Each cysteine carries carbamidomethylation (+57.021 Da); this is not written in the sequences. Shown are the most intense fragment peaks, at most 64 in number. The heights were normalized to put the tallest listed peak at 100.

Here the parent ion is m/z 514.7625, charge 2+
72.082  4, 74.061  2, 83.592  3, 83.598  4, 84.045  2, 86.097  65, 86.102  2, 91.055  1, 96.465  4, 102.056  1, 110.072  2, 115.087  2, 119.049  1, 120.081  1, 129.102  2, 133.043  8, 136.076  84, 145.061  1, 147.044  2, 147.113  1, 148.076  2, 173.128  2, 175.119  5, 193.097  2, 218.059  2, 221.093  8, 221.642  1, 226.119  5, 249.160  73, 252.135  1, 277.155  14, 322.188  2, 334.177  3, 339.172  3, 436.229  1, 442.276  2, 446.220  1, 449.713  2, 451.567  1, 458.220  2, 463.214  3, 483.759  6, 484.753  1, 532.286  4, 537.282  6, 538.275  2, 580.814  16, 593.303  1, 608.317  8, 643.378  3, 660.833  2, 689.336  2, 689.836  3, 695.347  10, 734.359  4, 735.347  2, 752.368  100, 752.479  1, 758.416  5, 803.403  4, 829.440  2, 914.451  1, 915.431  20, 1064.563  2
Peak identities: 175.12 y1; 322.19 y2; 436.23 y3; 537.28 y4; 608.32 y5; 695.35 y6; 752.37 y7; 915.43 y8; 458.22 y8 2+; 277.16 b2; 334.18 b3; 339.17 y6-H2O 2+; 734.36 y7-H2O; 735.35 y7-NH3; 249.16 a2; 145.06 GS internal; 193.10 YG-CO internal; 221.09 YG internal; 74.06 immonium T; 86.10 immonium L/I; 120.08 immonium F; 136.08 immonium Y
Proposed sequence: LYGSATNFR (confidence 99%)
Mods: none | Molecular formula: C46H69N13O14 | Monoisotopic mass: 1027.5087 Da | Precursor error: +1.7 ppm | Backbone bonds with an ion: 8 of 8 | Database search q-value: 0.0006 | Organism: Pristionchus pacificus | Neutral mass: 1027.510 Da | Residues the ladder does not order: none

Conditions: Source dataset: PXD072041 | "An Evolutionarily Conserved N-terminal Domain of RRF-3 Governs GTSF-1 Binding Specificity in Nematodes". The study covers Caenorhabditis briggsae and Pristionchus pacificus. The sample: material: whole animals (gravid adults); genotype: wild type; treatment: IgG control (rabbit IgG); time: adult; extract: immunoprecipitation. Digestion of the proteins employed trypsin. The fragmentation method was HCD, and the measurements were made on Q Exactive Plus.